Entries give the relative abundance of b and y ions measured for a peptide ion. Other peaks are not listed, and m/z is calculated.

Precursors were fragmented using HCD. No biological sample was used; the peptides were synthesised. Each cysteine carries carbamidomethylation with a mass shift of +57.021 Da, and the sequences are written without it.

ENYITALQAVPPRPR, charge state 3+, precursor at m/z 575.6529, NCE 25
175.119	1	y1
244.093	9	b2
272.172	1	y2
311.693	7	y5++
361.227	1	y6++
396.746	2	y7++
407.156	6	b3
460.775	6	y8++
517.317	11	y9++
520.240	1	b4
552.835	24	y10++
603.359	100	y11++
621.288	1	b5
622.378	2	y5
659.901	30	y12++
721.447	1	y6
741.433	19	y13++
798.454	1	y14++
1004.505	1	b9

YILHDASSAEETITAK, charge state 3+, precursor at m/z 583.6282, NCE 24
147.113	7	y1
216.644	1	y4++
218.150	12	y2
267.168	3	y5++
277.155	13	b2
319.198	40	y3
321.666	2	b5++
331.690	3	y6++
357.184	6	b6++
396.211	10	y7++
400.701	8	b7++
431.729	16	y8++
432.282	20	y4
444.217	9	b8++
475.245	7	y9++
479.735	8	b9++
518.761	2	y10++
527.298	4	b4
533.329	51	y5
544.256	23	b10++
608.778	9	b11++
642.325	4	b5
659.302	7	b12++
662.372	99	y6
680.323	6	y13++
713.362	16	b6
715.844	1	b13++
736.865	31	y14++
766.367	3	b14++
791.415	100	y7
793.407	6	y15++
800.394	26	b7
862.452	26	y8
887.426	28	b8
949.484	10	y9
958.463	29	b9
1036.516	3	y10
1087.505	16	b10
1107.553	1	y11
1216.548	3	b11
1222.580	2	y12
1317.596	1	b12

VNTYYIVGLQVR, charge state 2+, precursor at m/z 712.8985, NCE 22
175.119	14	y1
214.119	28	b2
274.187	9	y2
315.166	35	b3
402.246	17	y3
478.230	14	b4
515.330	15	y4
572.352	91	y5
606.343	11	y10++
641.293	13	b5
663.364	7	y11++
671.420	80	y6
754.377	20	b6
784.504	72	y7
853.445	13	b7
947.567	100	y8
1023.551	8	b9
1110.631	40	y9
1211.678	37	y10

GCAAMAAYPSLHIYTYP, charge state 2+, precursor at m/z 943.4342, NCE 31
116.071	42	y1
218.059	39	b2
279.134	34	y2
289.096	100	b3
360.134	48	b4
491.174	17	b5
497.256	18	y8++
562.211	24	b6
633.248	20	b7
793.388	12	y6
796.312	11	b8
1090.557	32	y9
1253.620	13	y10
1324.657	12	y11
1343.624	10	b13
1395.694	22	y12
1506.687	16	b14
1526.735	10	y13
1607.734	10	b15
1770.798	4	b16

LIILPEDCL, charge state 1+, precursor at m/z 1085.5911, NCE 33
132.102	1	y1
227.175	88	b2
292.133	13	y2
340.259	43	b3
407.159	13	y3
453.344	2	b4
536.202	4	y4
633.255	100	y5
746.339	17	y6

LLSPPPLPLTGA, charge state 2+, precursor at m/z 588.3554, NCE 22
147.076	28	y2
227.175	42	b2
248.124	57	y3
314.207	39	b3
458.261	100	y5
508.313	18	b5
668.398	18	y7
718.450	77	b7
765.451	22	y8
862.503	59	y9
928.587	41	b9
949.535	21	y10
1029.634	28	b10

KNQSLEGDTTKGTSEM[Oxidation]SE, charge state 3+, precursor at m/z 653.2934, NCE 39
148.060	93	y1
229.622	1	b4++
235.092	100	y2
243.145	17	b2
371.204	16	b3
382.128	8	y3
458.236	15	b4
487.233	1	b9++
571.320	21	b5
630.315	4	b12++
680.839	3	b13++
700.362	18	b6
724.355	3	b14++
757.384	6	b7
788.876	4	b15++
872.411	17	b8
973.458	6	b9
1074.506	9	b10
1202.601	3	b11

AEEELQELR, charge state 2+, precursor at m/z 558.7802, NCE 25
175.119	18	y1
201.087	99	b2
273.156	2	y4++
288.203	22	y2
329.698	6	y5++
330.130	21	b3
394.219	1	y6++
417.246	40	y3
458.740	14	y7++
459.172	21	b4
523.262	6	y8++
545.304	71	y4
572.256	12	b5
658.388	54	y5
700.315	4	b6
787.431	47	y6
829.357	4	b7
916.473	100	y7
942.441	2	b8
1045.516	2	y8

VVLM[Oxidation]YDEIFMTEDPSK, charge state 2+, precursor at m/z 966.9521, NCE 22
199.144	15	b2
312.228	14	b3
331.198	25	y3
446.225	13	y4
459.264	22	b4
575.267	15	y5
622.327	12	b5
676.315	25	y6
737.354	3	b6
807.355	18	y7
811.342	15	y13++
866.396	10	b7
867.884	100	y14++
954.424	48	y8
979.480	21	b8
1067.508	11	y9
1126.549	11	b9
1196.550	12	y10
1257.589	12	b10
1474.641	18	y12
1602.707	4	b13
1621.676	6	y13